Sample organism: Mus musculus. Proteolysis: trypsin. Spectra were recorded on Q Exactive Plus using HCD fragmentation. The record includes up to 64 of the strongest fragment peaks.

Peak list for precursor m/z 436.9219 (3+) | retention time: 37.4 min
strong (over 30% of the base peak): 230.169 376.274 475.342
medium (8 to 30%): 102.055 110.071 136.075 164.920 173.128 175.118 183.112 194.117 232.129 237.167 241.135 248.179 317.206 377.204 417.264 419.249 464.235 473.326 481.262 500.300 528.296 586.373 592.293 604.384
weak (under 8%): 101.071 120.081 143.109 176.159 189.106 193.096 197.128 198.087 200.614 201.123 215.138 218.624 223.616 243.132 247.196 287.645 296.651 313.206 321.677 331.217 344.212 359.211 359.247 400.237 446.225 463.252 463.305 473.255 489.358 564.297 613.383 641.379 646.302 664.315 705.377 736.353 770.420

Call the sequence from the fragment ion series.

The 3+ precursor at m/z 436.9219 corresponds to a neutral mass of 1307.744 Da.

y series, C-terminal end first, starting from the mass of water plus a proton (19.018):
y1 376.274: +357.256 = K(+229.16)
y2 475.342: +99.068 = V
y3 604.384: +129.042 = E
Last y -> MH+ (whole peptide): 704.37 = unidentified residues

b ions in order from the N-terminus, measured from a proton (1.007):
b1 377.204: +376.197 = M(+15.99) with the terminal +229.16
b2 464.235: +87.031 = S
b3 592.293: +128.058 = Q
b4 705.377: +113.084 = L/I
How far from the last b ion to MH+ minus water? 585.36 = unidentified residues

The matched peptide reads (tmt)-M(ox)SQLEVK(tmt) and has a calculated mass of 1307.752 Da. The masses do not tell L from I, so that choice is not read from the ladders.

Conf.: 99%
Fragment assignments:
- 101.071: imm Q
- 102.055: imm E
- 230.169: whole tag
- 359.247: y1-NH3+
- 376.274: y1+
- 377.204: b1+
- 400.237: b2-CH4SO+
- 446.225: b2-H2O+
- 464.235: b2+
- 475.342: y2+
- 528.296: b3-CH4SO+
- 564.297: a3+
- 586.373: y3-H2O+
- 592.293: b3+
- 604.384: y3+
- 641.379: b4-CH4SO+
- 705.377: b4+
- 770.420: b5-CH4SO+